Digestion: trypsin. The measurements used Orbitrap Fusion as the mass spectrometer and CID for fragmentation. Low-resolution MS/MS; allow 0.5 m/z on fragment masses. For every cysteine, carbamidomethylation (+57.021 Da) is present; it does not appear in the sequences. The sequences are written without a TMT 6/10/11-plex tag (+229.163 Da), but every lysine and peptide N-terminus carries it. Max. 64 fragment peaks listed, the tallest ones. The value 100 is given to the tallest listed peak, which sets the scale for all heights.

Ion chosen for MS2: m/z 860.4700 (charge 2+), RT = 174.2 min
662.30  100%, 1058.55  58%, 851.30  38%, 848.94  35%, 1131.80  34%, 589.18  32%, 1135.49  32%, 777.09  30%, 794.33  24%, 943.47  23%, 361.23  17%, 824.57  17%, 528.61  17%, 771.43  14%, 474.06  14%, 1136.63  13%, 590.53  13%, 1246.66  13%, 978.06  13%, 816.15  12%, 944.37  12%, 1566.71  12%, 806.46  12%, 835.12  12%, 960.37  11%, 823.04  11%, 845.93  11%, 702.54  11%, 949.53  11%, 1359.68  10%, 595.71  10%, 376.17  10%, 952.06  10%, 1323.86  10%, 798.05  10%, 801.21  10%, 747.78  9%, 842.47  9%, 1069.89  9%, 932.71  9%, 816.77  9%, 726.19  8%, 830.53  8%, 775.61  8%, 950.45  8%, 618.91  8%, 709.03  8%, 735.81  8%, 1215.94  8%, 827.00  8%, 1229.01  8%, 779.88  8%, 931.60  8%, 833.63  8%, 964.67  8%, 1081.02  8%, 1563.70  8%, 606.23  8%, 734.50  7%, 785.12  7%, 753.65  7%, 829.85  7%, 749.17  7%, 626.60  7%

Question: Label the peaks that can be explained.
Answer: [(662.30, "y5"), (777.09, "y6"), (1131.80, "y9"), (1246.66, "y10"), (1359.68, "y11"), (361.23, "b1"), (474.06, "b2"), (589.18, "b3"), (702.54, "b4"), (943.47, "b6"), (1058.55, "b7"), (851.30, "parent-H2O^2+"), (944.37, "b6 13C")]

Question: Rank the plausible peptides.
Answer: MLDILQDWLTSR, probability 98%

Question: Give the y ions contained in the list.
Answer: y5, y6, y9, y10 and y11.